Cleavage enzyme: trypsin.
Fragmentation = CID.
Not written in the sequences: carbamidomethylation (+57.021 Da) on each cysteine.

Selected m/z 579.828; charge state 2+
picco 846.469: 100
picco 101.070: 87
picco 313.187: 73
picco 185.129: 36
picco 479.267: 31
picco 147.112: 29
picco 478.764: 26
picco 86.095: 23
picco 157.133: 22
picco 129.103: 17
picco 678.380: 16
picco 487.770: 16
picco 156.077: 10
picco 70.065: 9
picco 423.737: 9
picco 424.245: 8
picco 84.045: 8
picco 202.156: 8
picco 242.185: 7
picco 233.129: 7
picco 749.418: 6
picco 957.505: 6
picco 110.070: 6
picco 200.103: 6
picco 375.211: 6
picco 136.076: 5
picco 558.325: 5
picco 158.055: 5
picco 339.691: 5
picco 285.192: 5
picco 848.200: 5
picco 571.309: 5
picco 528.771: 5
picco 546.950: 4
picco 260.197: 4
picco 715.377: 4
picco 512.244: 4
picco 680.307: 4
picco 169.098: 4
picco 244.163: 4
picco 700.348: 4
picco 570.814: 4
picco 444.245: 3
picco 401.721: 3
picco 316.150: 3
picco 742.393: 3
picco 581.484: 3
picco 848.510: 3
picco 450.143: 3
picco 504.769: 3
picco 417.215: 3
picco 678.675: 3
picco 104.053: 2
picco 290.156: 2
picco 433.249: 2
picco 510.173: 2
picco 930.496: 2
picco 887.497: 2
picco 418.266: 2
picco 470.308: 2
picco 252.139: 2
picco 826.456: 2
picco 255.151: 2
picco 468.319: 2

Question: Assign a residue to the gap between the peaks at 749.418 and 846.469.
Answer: Gap of 97.051 observed, consistent with residue mass 97.053 for proline (P).

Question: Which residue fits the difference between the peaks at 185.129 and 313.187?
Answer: Subtraction gives 128.058, which matches the residue mass of glutamine (Q) (128.059).

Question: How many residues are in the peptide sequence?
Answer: The peptide is 11 residues long.

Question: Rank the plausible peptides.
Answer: LAQPAPYSAIK 99%

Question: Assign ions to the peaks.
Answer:
y(1): 147.112
y(2): 260.197
y(4): 418.266
y(6): 678.380
y(6)++: 339.691
y(7): 749.418
y(7)++: 375.211
y(8): 846.469
y(8)++: 423.737
y(9)++: 487.770
b(2): 185.129
b(3): 313.187
y(1)-H2O: 129.103
y(2)-H2O: 242.185
y(9)-NH3: 957.505
y(9)-H2O++: 478.764
a(2): 157.133
a(3): 285.192
prec-NH3++: 571.309
PA internal: 169.098
AQ internal: 200.103
immonium P: 70.065
immonium Q-NH3: 84.045
immonium L/I: 86.095
immonium Q: 101.070
immonium Y: 136.076
y(9)-H2O++ isotope: 479.267

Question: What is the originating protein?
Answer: Glyceraldehyde-3-phosphate dehydrogenase (GAPDHS, A0A3Q2LU41), residues 309 to 319.

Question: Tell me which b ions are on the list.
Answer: b2 and b3.